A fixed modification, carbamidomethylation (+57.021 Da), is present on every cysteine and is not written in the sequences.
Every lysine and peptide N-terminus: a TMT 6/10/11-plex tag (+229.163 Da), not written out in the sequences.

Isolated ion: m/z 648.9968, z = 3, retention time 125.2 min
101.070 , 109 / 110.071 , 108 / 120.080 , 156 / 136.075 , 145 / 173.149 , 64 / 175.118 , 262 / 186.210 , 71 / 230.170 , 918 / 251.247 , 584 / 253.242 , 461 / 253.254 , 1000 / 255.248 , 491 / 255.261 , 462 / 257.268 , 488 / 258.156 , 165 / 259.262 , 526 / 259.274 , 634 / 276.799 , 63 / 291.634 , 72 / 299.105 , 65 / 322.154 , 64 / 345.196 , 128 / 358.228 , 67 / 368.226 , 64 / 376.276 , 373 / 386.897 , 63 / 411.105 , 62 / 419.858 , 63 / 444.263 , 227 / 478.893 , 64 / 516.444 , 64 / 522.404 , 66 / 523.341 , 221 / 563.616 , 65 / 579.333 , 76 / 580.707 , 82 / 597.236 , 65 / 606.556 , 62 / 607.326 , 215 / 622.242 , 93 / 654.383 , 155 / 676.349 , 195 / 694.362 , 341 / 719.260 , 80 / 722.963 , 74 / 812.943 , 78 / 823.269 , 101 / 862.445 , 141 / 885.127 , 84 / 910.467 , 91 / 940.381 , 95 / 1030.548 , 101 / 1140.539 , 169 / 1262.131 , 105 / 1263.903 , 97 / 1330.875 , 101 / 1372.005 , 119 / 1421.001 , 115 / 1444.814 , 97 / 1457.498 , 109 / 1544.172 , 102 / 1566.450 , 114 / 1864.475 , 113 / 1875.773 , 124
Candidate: DVYSPAQDDAMFK
ID confidence: firm
Not ruled out: none
Chemical formula: C81[13C]8H135N17[15N]2O27S
Theoretical neutral mass: 1943.9705 Da
Precursor error: -1.0 ppm
Explained intensity: 29%
Protein match: Carboxypeptidase D (MGAL_10B083876, A0A8B6FJR5)
Observed mass: 1943.969 Da
Assignments:
101.070 , 109 Q immonium / 110.071 , 108 ? / 120.080 , 156 F immonium / 136.075 , 145 Y immonium / 173.149 , 64 ? / 175.118 , 262 ? / 186.210 , 71 ? / 230.170 , 918 intact tag / 251.247 , 584 ? / 253.242 , 461 ? / 253.254 , 1000 ? / 255.248 , 491 ? / 255.261 , 462 ? / 257.268 , 488 ? / 258.156 , 165 ? / 259.262 , 526 ? / 259.274 , 634 ? / 276.799 , 63 ? / 291.634 , 72 ? / 299.105 , 65 ? / 322.154 , 64 ? / 345.196 , 128 b1 / 358.228 , 67 ? / 368.226 , 64 ? / 376.276 , 373 y1 / 386.897 , 63 ? / 411.105 , 62 ? / 419.858 , 63 ? / 444.263 , 227 b2 / 478.893 , 64 ? / 516.444 , 64 ? / 522.404 , 66 ? / 523.341 , 221 y2 / 563.616 , 65 ? / 579.333 , 76 a3 / 580.707 , 82 ? / 597.236 , 65 ? / 606.556 , 62 ? / 607.326 , 215 b3 / 622.242 , 93 ? / 654.383 , 155 y3 / 676.349 , 195 b4-H2O / 694.362 , 341 b4 / 719.260 , 80 ? / 722.963 , 74 ? / 812.943 , 78 ? / 823.269 , 101 ? / 862.445 , 141 b6 / 885.127 , 84 ? / 910.467 , 91 ? / 940.381 , 95 ? / 1030.548 , 101 ? / 1140.539 , 169 ? / 1262.131 , 105 ? / 1263.903 , 97 ? / 1330.875 , 101 ? / 1372.005 , 119 ? / 1421.001 , 115 ? / 1444.814 , 97 ? / 1457.498 , 109 ? / 1544.172 , 102 ? / 1566.450 , 114 ? / 1864.475 , 113 ? / 1875.773 , 124 ?

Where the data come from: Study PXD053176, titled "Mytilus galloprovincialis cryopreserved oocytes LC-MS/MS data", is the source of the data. Sample species: Mytilus galloprovincialis. Sample conditions: material: oocytes; multiplexed conditions: seawater control, DMSO 1.5 M, ethylene glycol 1.5 M, each cryoprotectant with flash freezing or monitored slow freezing; fraction: 3. Digestion: trypsin. The mass spectrometer was LTQ Orbitrap Elite.